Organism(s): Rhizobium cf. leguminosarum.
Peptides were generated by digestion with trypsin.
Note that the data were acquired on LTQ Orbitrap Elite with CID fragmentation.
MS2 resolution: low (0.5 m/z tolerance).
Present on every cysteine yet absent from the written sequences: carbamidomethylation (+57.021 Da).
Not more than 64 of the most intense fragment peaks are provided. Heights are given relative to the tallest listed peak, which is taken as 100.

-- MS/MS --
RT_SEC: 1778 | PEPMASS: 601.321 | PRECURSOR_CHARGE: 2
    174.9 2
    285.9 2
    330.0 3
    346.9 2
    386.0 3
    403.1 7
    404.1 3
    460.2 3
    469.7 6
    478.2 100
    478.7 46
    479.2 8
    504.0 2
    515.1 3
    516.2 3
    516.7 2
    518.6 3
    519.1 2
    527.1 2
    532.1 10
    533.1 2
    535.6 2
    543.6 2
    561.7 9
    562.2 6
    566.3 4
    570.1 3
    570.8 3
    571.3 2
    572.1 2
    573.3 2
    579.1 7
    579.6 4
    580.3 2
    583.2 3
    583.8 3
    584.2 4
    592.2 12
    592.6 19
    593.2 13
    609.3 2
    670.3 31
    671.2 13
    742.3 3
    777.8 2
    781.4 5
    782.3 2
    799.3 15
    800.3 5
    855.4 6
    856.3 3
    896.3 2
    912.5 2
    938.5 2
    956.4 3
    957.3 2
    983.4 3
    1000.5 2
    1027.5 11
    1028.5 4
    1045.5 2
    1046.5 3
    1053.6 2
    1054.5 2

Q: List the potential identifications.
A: MDREPLLTAR (prob. 99%)

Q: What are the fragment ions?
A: 174.9 -> y1, 460.2 -> y4, 670.3 -> y6, 799.3 -> y7, 478.2 -> y8++, 403.1 -> b3, 532.1 -> b4, 742.3 -> b6, 855.4 -> b7, 956.4 -> b8, 1027.5 -> b9, 330.0 -> y3-NH3, 781.4 -> y7-H2O, 386.0 -> b3-NH3, 515.1 -> b4-NH3, 592.2 -> p-H2O++, 593.2 -> p-NH3++, 533.1 -> b4 13C, 671.2 -> y6 13C, 800.3 -> y7 13C, 856.3 -> b7 13C, 957.3 -> b8 13C, 1028.5 -> b9 13C

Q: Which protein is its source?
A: Sugar ABC transporter ATP-binding protein (HLI17_32805, A0A7Y2W9M0, Rhizobium laguerreae), residues 1 to 10.

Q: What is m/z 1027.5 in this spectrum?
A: Identity of m/z 1027.5: b9 - the first 9 residues (MDREPLLTA), charge 1+.